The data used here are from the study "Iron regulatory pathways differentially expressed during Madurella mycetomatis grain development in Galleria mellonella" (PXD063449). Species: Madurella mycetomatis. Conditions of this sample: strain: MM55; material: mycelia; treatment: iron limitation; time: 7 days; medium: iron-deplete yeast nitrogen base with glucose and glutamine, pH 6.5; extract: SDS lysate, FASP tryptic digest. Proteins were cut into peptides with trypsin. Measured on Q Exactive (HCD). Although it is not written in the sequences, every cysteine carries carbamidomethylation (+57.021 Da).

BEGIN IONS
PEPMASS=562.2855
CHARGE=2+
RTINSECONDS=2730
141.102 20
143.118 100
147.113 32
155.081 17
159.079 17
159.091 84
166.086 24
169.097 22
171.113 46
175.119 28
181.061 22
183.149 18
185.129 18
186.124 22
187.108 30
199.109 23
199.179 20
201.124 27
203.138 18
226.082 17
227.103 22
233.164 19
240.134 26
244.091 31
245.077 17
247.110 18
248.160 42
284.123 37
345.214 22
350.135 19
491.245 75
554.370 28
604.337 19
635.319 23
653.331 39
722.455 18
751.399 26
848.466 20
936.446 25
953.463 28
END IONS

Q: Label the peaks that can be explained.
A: y1 +K at 147.11, y2 +T at 248.16, y5 +GGE at 491.25, y7 +FI at 751.40, y9 +SD at 953.46, b2 +GL at 171.11, b3-H2O at 240.13, a2 at 143.12, int. GGE-H2O at 226.08, int. GGE at 244.09, int. SDF at 350.14

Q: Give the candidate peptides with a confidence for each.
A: {"GLSDFIGGETK": 0.99}

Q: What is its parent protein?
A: Ribosome maturation protein SDO1 (MMYC01_207476, A0A175VXT3), residues 301 to 311.

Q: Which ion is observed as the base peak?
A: The peak at m/z 143.118 is assigned to a2, which represents the first 2 residues (GL), charge 1+, minus CO.

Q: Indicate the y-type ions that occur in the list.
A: y1, y2, y5, y7 and y9.

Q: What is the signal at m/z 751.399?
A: Peak m/z 751.399 -> y7: the last 7 residues (FIGGETK), charge 1+.